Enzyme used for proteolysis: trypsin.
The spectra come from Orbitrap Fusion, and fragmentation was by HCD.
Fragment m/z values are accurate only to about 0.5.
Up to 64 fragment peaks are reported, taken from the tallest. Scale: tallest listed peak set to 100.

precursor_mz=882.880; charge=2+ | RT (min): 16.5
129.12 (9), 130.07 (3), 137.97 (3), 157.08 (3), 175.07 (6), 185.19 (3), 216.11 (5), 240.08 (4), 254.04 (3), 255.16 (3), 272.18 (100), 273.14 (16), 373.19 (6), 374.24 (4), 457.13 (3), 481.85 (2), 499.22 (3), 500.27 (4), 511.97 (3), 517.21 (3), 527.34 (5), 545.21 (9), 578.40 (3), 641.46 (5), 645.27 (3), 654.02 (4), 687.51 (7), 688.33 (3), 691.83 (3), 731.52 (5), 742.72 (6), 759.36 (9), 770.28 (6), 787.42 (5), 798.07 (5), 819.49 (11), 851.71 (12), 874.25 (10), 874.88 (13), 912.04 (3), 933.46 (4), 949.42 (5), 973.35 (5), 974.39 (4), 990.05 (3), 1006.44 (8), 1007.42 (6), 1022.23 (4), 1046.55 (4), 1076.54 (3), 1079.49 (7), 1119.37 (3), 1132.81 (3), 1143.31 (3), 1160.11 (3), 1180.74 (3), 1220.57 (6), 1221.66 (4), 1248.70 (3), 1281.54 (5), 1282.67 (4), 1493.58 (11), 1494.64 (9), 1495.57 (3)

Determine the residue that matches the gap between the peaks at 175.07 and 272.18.
Between the peaks lies a gap of 97.11, matching proline (P), for which the residue mass is 97.05.

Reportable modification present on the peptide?
None to report.

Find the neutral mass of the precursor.
1763.745 Da, found by subtracting 1.00728 from the m/z and multiplying the difference by 2.

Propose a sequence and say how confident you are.
KEDGDTICSGPGMSDPR
Probability correct: 99%

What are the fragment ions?
y1-H2O (157.08) | y1 (175.07) | b2-H2O (240.08) | y2-NH3 (255.16) | y2 (272.18) | b3 (373.19) | y4-NH3 (457.13) | a5 (517.21) | b5-H2O (527.34) | b5 (545.21) | y6-NH3 (645.27) | y7 or b7 (759.36) | b9 (949.42) | y12 (1220.57) | y12 13C (1221.66) | b15 (1493.58) | b15 13C (1494.64)

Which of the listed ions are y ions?
y1, y2 and y12.

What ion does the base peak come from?
For m/z 272.18, the assignment is y2: the last 2 residues (PR), charge 1+.

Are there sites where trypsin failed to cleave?
Cleavage was missed after K1, for a total of 1.

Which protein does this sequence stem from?
CLIP-associating protein 2 (Clasp2, Q8BRT1), residues 961 to 977.